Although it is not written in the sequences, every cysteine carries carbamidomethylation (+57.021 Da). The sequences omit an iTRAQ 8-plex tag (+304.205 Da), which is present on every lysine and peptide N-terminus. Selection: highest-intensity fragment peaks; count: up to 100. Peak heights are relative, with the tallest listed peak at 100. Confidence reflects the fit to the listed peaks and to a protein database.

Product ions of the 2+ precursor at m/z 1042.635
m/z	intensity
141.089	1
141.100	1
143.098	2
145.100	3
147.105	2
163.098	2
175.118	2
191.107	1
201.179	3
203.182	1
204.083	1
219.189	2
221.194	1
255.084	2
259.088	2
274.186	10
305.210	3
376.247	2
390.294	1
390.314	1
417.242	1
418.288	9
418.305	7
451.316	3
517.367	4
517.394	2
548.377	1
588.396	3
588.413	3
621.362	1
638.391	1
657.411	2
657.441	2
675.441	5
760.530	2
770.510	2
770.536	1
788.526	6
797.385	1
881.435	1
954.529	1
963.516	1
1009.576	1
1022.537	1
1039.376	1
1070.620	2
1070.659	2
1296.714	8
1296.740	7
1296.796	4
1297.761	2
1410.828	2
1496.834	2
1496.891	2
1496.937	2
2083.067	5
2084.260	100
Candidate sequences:
1. LVASLPEGGVLLLEN(deam)VR | highly likely
Formula: C87[13C]7H162N23[15N]O28; Intensity explained: 23%; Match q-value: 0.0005; Residues whose order the peaks leave open: P6-E7, G8-N15
Annotated peaks:
- 175.118: y1
- 274.186: y2
- 305.210: tag ion
- 390.294: a1
- 418.305: b1
- 517.367: b2
- 588.396: b3
- 657.411: b4-H2O
- 675.441: b4
- 770.510: b5-H2O
- 788.526: b5
- 1070.620: y10
- 1296.714: y12
- 1496.834: y14

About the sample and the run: Species of origin: Arachis hypogaea. The sample: run type: fraction series; material: shell; extract: high-pH reversed-phase peptide fraction; itraq channels: mixed treatment conditions. The proteins were cleaved with trypsin. Instrument: TripleTOF 5600.